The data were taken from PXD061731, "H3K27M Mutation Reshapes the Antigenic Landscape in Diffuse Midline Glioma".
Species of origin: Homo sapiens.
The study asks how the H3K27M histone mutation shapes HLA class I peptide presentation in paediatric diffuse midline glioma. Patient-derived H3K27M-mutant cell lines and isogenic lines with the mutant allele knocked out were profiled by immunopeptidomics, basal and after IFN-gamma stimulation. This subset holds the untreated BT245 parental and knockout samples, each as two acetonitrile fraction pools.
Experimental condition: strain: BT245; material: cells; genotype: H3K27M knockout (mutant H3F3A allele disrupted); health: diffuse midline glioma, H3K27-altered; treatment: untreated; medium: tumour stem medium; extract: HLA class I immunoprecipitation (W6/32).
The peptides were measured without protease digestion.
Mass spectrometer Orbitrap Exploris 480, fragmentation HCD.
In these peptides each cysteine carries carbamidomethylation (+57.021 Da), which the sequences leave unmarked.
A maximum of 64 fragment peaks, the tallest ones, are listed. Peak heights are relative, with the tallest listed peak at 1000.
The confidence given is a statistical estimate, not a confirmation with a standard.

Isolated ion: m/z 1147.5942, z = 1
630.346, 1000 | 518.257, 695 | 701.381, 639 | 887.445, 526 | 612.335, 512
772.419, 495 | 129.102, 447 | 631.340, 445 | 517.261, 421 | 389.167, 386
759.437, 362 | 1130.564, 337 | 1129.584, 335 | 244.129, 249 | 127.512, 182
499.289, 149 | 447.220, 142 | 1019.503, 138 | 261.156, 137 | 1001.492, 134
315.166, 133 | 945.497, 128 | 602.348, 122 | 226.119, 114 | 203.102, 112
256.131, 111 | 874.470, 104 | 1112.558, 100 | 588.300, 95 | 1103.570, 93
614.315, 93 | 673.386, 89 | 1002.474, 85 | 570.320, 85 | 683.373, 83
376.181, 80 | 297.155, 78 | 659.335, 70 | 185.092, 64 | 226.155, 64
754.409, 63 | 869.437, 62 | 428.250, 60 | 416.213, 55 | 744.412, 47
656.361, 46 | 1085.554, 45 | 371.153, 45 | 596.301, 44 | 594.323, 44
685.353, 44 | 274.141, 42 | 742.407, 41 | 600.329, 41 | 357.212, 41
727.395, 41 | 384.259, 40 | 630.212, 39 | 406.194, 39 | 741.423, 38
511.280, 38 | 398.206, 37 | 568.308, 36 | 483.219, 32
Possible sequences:
1. TTADKIAADNK	99%
PTMs: none; Elemental formula: C47H82N14O19; Monoisotopic mass: 1146.5881 Da; Error: -1.0 ppm; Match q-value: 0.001; Protein match: Immunoglobulin G-binding protein A (spa, P38507); Organism: Staphylococcus aureus
Matched peaks: y2 = 261.156, y3 = 376.181, y4 = 447.220, y5 = 518.257, y6 = 631.340, y7 = 759.437, y8 = 874.470, y9 = 945.497, b2 = 203.102, b3 = 274.141, b4 = 389.167, b5 = 517.261, b6 = 630.346, b7 = 701.381, b8 = 772.419, b9 = 887.445, b10 = 1001.492, y1-H2O = 129.102, y6-NH3 = 614.315, y7-H2O = 741.423, y7-NH3 = 742.407, b6-H2O = 612.335, b7-H2O = 683.373, b8-H2O = 754.409, b9-H2O = 869.437, a6 = 602.348, a7 = 673.386, prec-H2O = 1129.584, prec-NH3 = 1130.564, int. DK = 244.129, int. ADK = 315.166, int. DKI = 357.212, int. KIAA = 384.259, int. TADK = 416.213, int. ADKI = 428.250